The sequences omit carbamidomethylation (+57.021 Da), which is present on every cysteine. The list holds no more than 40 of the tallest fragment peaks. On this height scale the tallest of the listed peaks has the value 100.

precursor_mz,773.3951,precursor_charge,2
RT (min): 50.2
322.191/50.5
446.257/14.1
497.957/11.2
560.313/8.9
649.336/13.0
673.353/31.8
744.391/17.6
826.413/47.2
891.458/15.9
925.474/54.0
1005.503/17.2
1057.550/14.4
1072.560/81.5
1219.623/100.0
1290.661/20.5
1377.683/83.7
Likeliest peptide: APSAFFVFLEDFR
Estimated confidence: 0.99
Close rivals: none close
Modified residues: none; Calculated mass: 1544.7664 Da; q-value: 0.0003; Precursor neutral mass: 1544.776 Da; Order not fixed by the main ion series: A1-P2, F8-D11, F12-R13
What each peak is: {"1219.623": "y9", "1377.683": "y11", "1072.560": "y8", "925.474": "y7", "322.191": "y2", "826.413": "y6", "1290.661": "y10", "649.336": "internal PSAFFV"}

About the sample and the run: The origin of the sample is Arabidopsis thaliana. Conditions of this sample: strain: Col-0; time: 2.5 weeks growth; medium: soil, 16 hour photoperiod. Cleavage enzyme: trypsin. Spectra were acquired on Q Exactive.